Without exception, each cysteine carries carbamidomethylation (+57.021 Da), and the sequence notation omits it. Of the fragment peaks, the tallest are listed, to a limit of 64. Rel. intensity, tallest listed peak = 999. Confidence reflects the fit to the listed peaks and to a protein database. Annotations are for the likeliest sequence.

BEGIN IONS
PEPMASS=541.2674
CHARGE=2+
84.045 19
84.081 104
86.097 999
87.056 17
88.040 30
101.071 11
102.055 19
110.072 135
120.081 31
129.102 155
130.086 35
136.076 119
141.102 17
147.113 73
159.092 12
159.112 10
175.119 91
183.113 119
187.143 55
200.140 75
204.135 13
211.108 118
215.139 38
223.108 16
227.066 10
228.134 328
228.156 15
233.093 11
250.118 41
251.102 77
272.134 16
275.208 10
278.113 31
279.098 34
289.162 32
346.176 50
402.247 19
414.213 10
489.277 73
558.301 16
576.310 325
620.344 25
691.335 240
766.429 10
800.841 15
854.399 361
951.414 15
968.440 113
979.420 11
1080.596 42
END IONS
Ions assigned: 86.10 -> imm. L/I; 87.06 -> imm. N; 88.04 -> imm. D; 136.08 -> imm. Y; 175.12 -> y1; 200.14 -> a2; 211.11 -> b2-NH3; 228.13 -> b2; 250.12 -> internal-NY-CO; 251.10 -> internal-YD-CO; 272.13 -> y2-NH3; 278.11 -> internal-NY; 279.10 -> internal-YD; 289.16 -> y2; 346.18 -> y6 2+; 402.25 -> y3; 489.28 -> y4; 558.30 -> y5-H2O; 576.31 -> y5; 691.34 -> y6; 854.40 -> y7; 951.41 -> y8-NH3; 968.44 -> y8
Candidates, best first:
- INYDSSLNR, probability 99%
Source protein: DNA replication licensing factor MCM2 (NEMVEDRAFT_v1g191344, A7SMI2)
Location: 344-352
Organism: Nematostella vectensis
Precursor neutral mass: 1080.520 Da
Residues the ladder does not order: none

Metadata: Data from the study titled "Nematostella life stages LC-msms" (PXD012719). This one is from Nematostella vectensis. Digestion was done with trypsin. The instrument used was Q Exactive. Note that fragments of known charge are reported as if singly charged.